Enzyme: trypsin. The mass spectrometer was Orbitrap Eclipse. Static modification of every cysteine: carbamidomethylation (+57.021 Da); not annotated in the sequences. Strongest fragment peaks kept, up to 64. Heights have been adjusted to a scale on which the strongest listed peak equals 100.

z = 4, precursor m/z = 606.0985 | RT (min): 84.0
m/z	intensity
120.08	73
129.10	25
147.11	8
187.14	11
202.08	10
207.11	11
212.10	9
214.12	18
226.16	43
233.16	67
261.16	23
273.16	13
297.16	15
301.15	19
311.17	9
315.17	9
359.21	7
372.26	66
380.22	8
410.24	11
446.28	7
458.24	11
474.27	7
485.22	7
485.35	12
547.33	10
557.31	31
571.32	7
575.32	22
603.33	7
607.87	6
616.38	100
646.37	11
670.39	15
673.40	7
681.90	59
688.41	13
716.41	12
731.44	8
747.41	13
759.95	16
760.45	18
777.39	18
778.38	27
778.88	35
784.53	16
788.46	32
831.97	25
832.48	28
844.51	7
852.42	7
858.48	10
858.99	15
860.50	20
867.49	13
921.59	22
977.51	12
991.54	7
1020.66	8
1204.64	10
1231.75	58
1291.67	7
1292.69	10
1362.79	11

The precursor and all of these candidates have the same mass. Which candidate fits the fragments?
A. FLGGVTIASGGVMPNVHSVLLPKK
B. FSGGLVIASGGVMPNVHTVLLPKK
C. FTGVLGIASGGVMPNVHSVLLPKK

Option A. The counts of b and y ions that match are 19 for A, 3 for B and 17 for C.

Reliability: 0.99
Marked peaks:
m/z 616.38: y11++
m/z 120.08: imm(F)
m/z 233.16: a2
m/z 372.26: y3
m/z 681.90: y12++
m/z 1231.75: y11
m/z 226.16: int(PK)
m/z 788.46: y15++
m/z 557.31: b6-H2O
m/z 832.48: y16++ iso1
m/z 831.97: y16++
m/z 129.10: y1-H2O
m/z 261.16: b2
m/z 921.59: y8
m/z 575.32: b6
m/z 301.15: int(SGGV)
m/z 760.45: y14++ iso1
m/z 214.12: int(NV)
m/z 759.95: y14++
m/z 784.53: y7
m/z 670.39: b7-H2O
m/z 867.49: y17++
m/z 688.41: b7
m/z 485.35: y4
m/z 1362.79: y12
m/z 202.08: int(SGG)
m/z 858.48: y17-H2O++
m/z 547.33: a6
m/z 311.17: int(PNV)
m/z 315.17: int(GGVT)
m/z 212.10: int(PN)
m/z 731.44: y13++
m/z 1020.66: y9
m/z 147.11: y1
m/z 673.40: y12-NH3++
m/z 446.28: a5
m/z 474.27: b5
m/z 607.87: y11-NH3++